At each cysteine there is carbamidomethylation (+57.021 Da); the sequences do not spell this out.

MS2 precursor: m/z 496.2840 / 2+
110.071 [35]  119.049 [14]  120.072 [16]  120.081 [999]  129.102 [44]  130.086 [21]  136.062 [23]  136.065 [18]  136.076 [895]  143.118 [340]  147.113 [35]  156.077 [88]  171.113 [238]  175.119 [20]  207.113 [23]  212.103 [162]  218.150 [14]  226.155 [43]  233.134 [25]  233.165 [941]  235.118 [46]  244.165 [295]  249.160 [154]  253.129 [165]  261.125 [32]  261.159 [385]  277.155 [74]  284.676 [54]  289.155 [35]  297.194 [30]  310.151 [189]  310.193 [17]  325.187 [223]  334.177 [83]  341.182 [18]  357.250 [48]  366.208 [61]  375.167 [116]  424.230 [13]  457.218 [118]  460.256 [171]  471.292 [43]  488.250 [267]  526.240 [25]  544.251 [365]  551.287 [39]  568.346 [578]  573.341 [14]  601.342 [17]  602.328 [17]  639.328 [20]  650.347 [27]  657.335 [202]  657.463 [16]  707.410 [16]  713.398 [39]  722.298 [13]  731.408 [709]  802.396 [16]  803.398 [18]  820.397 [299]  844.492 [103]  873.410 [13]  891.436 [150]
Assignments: {"y1+": 147.11, "y2+": 244.17, "y3+": 357.25, "y4+": 471.29, "y5+": 568.35, "y5++": 284.68, "y6+": 731.41, "y6++": 366.21, "y7+": 844.49, "b2+": 261.16, "y1-H2O+": 129.10, "y1-NH3+": 130.09, "y2-H2O+": 226.16, "a2+": 233.17, "internal PN": 212.10, "internal LY-CO": 249.16, "internal YP": 261.13, "internal LY": 277.16, "internal PNI": 325.19, "internal YPN": 375.17, "internal LYPN": 488.25, "F immonium": 120.08, "Y immonium": 136.08}
Best hit: FLYPNIPK
Confidence in the match: 0.99
Close rivals: none
Molecular formula: C50H74N10O11
Error: -0.4 ppm
Explained intensity: 67%
Backbone bonds with an ion: 7 of 7
Neutral mass: 990.553 Da
Order not fixed by the main ion series: none

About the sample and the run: The sample under study is from Scophthalmus maximus. Recorded for this sample: material: liver lipid droplets; time: 48 hours post-injection; treatment: PBS injection (control). The protease here was trypsin. Mass spectrometer Q Exactive HF, fragmentation HCD.